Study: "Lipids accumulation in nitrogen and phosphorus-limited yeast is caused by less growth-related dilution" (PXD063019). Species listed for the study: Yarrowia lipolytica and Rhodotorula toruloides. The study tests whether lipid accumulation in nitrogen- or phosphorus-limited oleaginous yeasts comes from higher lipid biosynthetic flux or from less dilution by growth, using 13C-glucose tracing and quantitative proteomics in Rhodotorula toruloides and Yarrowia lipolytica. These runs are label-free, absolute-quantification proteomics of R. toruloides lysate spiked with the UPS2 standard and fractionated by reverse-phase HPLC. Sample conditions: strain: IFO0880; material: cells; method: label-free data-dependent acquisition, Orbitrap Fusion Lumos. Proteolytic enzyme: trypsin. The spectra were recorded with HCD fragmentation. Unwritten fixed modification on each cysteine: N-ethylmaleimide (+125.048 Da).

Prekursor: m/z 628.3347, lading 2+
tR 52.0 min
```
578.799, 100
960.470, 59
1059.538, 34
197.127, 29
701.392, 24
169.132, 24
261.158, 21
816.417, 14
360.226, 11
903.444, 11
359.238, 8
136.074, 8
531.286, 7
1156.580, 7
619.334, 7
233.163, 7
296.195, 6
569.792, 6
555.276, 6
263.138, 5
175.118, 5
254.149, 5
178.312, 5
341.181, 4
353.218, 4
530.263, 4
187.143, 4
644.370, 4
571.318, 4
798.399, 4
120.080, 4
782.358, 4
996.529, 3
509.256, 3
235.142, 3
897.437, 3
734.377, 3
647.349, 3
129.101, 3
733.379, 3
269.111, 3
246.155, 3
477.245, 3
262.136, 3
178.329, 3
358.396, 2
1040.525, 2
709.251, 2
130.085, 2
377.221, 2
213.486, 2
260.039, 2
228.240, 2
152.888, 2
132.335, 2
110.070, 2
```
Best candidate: VPVGSDGLGDIAR
Confidence: 0.99
PTMs: none | Precursor mass error: -1.6 ppm | Matched intensity: 73% | Backbone bonds with an ion: 11 of 12 | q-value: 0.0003
Fragment assignments:
```
578.799, 100 (y12 2+)
960.470, 59 (y10)
1059.538, 34 (y11)
197.127, 29 (b2)
701.392, 24 (y7)
169.132, 24 (a2)
261.158, 21 (n/a)
816.417, 14 (y8)
360.226, 11 (n/a)
903.444, 11 (y9)
359.238, 8 (y3)
136.074, 8 (n/a)
531.286, 7 (y5)
1156.580, 7 (y12)
619.334, 7 (p-H2O 2+)
233.163, 7 (n/a)
296.195, 6 (b3)
569.792, 6 (y12-H2O 2+)
555.276, 6 (b6)
263.138, 5 (n/a)
175.118, 5 (y1)
254.149, 5 (internal PVG)
178.312, 5 (n/a)
341.181, 4 (internal PVGS)
353.218, 4 (b4)
530.263, 4 (n/a)
187.143, 4 (n/a)
644.370, 4 (y6)
571.318, 4 (n/a)
798.399, 4 (n/a)
120.080, 4 (n/a)
782.358, 4 (n/a)
996.529, 3 (n/a)
509.256, 3 (n/a)
235.142, 3 (n/a)
897.437, 3 (n/a)
734.377, 3 (n/a)
647.349, 3 (n/a)
129.101, 3 (n/a)
733.379, 3 (n/a)
269.111, 3 (n/a)
246.155, 3 (y2)
477.245, 3 (n/a)
262.136, 3 (n/a)
178.329, 3 (n/a)
358.396, 2 (n/a)
1040.525, 2 (n/a)
709.251, 2 (n/a)
130.085, 2 (n/a)
377.221, 2 (n/a)
213.486, 2 (n/a)
260.039, 2 (n/a)
228.240, 2 (n/a)
152.888, 2 (n/a)
132.335, 2 (n/a)
110.070, 2 (n/a)
```